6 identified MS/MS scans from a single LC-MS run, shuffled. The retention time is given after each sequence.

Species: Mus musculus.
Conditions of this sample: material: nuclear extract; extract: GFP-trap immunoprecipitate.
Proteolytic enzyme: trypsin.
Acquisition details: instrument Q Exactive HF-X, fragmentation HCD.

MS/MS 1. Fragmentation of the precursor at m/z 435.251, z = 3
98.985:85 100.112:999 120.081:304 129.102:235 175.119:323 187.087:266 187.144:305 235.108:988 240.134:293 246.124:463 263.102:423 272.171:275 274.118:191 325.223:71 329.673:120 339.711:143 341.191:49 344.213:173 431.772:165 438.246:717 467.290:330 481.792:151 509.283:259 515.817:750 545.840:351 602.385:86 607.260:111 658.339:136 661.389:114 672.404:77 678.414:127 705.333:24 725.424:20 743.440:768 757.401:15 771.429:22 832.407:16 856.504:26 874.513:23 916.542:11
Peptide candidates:
  SWPAAIPHLRR (prob. 99%)
Ion assignments: 175.119: y1 +R, 678.414: y5, 339.711: y5++, 431.772: y7++ +AI, 467.290: y8++ +A, 515.817: y9++ +P, 344.213: y9+++, 274.118: b2 +SW, 661.389: y5-NH3, 916.542: y8-NH3, 246.124: a2, 240.134: int. PAA
RT: 40.4 min

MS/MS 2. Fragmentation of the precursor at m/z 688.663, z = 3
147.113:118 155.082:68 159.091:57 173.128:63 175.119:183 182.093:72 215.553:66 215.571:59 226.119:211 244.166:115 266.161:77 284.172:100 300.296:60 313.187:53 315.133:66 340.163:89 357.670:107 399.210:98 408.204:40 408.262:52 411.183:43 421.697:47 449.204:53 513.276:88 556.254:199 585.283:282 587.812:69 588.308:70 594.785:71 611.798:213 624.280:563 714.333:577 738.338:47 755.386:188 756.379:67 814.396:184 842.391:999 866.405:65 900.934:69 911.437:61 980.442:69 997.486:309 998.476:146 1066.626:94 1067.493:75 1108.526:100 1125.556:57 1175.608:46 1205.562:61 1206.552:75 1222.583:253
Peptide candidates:
  ARGNWEQPQNQNQTQHK (prob. 99%)
Ion assignments: 147.113: y1 +K, 284.172: y2 +H, 513.276: y4 +TQ, 755.386: y6 +NQ, 997.486: y8 +NQ, 1125.556: y9 +Q, 1222.583: y10 +P, 611.798: y10++, 399.210: b4, 585.283: b5 +W, 714.333: b6 +E, 357.670: b6++, 842.391: b7 +Q, 421.697: b7++, 1067.493: b9 +PQ, 266.161: y2-H2O, 866.405: y7-NH3, 980.442: y8-NH3, 1108.526: y9-NH3, 1205.562: y10-NH3, 814.396: a7, 226.119: int. QP, 340.163: int. PQN, 159.091: immonium W
RT: 19.8 min

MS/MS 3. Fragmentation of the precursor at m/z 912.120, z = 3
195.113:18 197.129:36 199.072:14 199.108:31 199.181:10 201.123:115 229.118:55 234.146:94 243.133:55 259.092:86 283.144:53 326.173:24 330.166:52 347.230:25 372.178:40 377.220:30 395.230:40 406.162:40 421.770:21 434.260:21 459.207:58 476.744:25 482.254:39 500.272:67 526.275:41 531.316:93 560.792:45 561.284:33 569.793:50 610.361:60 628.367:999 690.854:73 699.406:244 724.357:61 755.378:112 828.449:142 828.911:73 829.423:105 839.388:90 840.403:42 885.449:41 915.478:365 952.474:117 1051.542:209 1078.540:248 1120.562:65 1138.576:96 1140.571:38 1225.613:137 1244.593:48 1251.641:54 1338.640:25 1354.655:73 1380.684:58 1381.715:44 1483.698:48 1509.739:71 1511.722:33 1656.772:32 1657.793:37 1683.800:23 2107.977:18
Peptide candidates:
  SKHEEIDLVSLEEFYSEAPPSISK (prob. 99%)
Ion assignments: 234.146: y2 +SK, 347.230: y3 +I, 434.260: y4 +S, 531.316: y5 +P, 628.367: y6 +P, 699.406: y7 +A, 828.449: y8 +E, 915.478: y9 +S, 1078.540: y10 +Y, 1225.613: y11 +F, 1354.655: y12 +E, 1483.698: y13 +E, 1683.800: y15 +SL, 724.357: b6, 839.388: b7 +D, 952.474: b8 +L, 476.744: b8++, 1051.542: b9 +V, 526.275: b9++, 1138.576: b10 +S, 569.793: b10++, 1380.684: b12 +LE, 690.854: b12++, 1509.739: b13 +E, 755.378: b13++, 828.911: b14++ +F, 610.361: y6-H2O, 199.108: b2-NH3, 1120.562: b10-H2O, 560.792: b10-H2O++, 561.284: b10-NH3++, 195.113: int. PP, 201.123: int. SL, 229.118: int. ID, 243.133: int. EI, 259.092: int. EE, 330.166: int. SLE, 372.178: int. EEI, 395.230: int. PPSI, 406.162: int. EEF, 459.207: int. SLEE
RT: 76.0 min

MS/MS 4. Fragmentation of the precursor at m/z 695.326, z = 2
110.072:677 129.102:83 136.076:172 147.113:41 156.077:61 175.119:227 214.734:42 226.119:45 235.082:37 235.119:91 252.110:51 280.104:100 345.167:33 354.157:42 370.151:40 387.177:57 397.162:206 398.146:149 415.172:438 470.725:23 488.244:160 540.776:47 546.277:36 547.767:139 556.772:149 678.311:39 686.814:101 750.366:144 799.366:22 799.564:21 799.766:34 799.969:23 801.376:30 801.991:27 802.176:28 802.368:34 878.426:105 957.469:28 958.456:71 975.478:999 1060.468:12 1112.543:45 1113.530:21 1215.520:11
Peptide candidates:
  YNHPQGFFSHR (prob. 99%)
Ion assignments: 175.119: y1 +R, 546.277: y4 +FSH, 750.366: y6 +GF, 878.426: y7 +Q, 975.478: y8 +P, 488.244: y8++, 1112.543: y9 +H, 556.772: y9++, 415.172: b3 +YNH, 957.469: y8-H2O, 958.456: y8-NH3, 547.767: y9-H2O++, 397.162: b3-H2O, 398.146: b3-NH3, 1060.468: b9-H2O, 387.177: a3, 686.814: prec-NH3++, 226.119: int. PQ, 235.119: int. HP, 252.110: int. NH, 110.072: immonium H, 136.076: immonium Y
RT: 27.1 min

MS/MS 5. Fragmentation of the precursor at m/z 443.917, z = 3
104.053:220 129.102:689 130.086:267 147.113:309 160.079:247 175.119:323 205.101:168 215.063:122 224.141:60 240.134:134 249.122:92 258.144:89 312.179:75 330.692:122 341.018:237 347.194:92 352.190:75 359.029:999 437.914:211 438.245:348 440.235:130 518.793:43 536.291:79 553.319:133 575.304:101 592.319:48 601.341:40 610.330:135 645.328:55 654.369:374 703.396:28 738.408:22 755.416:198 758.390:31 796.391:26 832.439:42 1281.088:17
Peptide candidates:
  QLQKEKDLAEK (prob. 99%)
Ion assignments: 147.113: y1 +K, 347.194: y3 +AE, 575.304: y5 +DL, 703.396: y6 +K, 832.439: y7 +E, 601.341: y10++ +LQK, 592.319: b10++, 129.102: y1-H2O, 130.086: y1-NH3, 258.144: y2-H2O, 536.291: y9-NH3++, 224.141: b2-H2O, 738.408: b6-NH3, 518.793: b9-H2O++, 437.914: prec-H2O+++, 438.245: prec-NH3+++
RT: 19.0 min

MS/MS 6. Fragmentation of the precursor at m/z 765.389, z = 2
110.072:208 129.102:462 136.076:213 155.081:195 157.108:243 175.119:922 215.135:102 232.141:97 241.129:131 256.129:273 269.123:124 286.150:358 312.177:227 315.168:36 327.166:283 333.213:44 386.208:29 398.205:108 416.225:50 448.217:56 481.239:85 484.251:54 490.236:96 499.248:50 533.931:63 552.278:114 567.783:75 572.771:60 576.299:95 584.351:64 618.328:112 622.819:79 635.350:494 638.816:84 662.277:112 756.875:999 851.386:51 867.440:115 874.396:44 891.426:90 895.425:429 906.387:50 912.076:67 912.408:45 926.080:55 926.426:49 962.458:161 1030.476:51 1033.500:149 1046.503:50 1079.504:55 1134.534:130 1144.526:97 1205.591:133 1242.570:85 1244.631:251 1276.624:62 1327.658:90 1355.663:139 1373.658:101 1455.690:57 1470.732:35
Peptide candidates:
  REPTGPQEPSYLR (prob. 99%)
Ion assignments: 175.119: y1 +R, 635.350: y5, 1244.631: y11, 622.819: y11++, 1373.658: y12 +E, 286.150: b2 +RE, 484.251: b4 +PT, 895.425: b8, 448.217: b8++, 1079.504: b10 +PS, 1242.570: b11 +Y, 1355.663: b12 +L, 157.108: y1-H2O, 618.328: y5-NH3, 269.123: b2-NH3, 1327.658: a12, 756.875: prec-NH3++, 155.081: int. GP, 256.129: int. PTG, 481.239: int. PTGPQ, 136.076: immonium Y
RT: 32.1 min